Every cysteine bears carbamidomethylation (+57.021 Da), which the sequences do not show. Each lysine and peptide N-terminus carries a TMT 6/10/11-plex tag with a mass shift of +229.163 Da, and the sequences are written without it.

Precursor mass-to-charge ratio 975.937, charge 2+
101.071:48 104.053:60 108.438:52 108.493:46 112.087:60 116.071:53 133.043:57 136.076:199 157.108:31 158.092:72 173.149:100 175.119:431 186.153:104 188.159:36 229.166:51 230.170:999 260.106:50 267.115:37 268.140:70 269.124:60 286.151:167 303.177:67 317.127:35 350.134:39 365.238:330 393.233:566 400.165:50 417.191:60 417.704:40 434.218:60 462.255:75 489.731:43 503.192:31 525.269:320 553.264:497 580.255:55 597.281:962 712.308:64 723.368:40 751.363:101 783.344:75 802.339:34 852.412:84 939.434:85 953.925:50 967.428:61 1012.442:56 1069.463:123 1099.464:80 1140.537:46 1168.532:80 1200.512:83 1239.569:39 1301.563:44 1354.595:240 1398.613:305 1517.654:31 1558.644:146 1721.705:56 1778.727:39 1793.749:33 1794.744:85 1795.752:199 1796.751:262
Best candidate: YCPTTCGVADYMQR, confident, 99%
Mods: only the fixed ones | Elemental formula: C79[13C]4H128N21[15N]O26S3 | Share of listed intensity explained: 81% | Bonds covered: 13 of 13 | Precursor neutral mass: 1949.859 Da | Order not shown by the fragments: none
Peaks accounted for:
175.119 y1
303.177 y2
434.218 y3
597.281 y4
712.308 y5
783.344 y6
939.434 y8
1099.464 y9
1200.512 y10
1301.563 y11
1398.613 y12
1558.644 y13
393.233 b1
553.264 b2
751.363 b4
852.412 b5
1012.442 b6
1069.463 b7
1168.532 b8
1239.569 b9
1354.595 b10
1517.654 b11
157.108 y1-H2O
158.092 y1-NH3
286.151 y2-NH3
417.191 y3-NH3
580.255 y4-NH3
365.238 a1
525.269 a2
723.368 a4
1140.537 a8
967.428 parent-NH3^2
260.106 int(MQ)
317.127 int(CGV)
350.134 int(ADY)
101.071 Imm-Q
104.053 Imm-M
112.087 Imm-R-NH3
133.043 Imm-C(cam)
136.076 Imm-Y
230.170 intact tag

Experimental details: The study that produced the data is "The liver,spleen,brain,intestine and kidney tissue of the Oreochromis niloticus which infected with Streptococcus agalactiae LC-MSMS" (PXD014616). Origin (species): Oreochromis niloticus niloticus. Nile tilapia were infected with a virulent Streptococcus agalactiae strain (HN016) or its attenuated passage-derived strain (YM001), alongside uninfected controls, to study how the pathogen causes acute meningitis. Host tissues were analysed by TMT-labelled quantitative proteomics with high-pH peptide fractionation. Recorded for this sample: fraction: 10. Proteolysis was carried out with trypsin. Mass spectrometer: Q Exactive. Fragmentation method: HCD.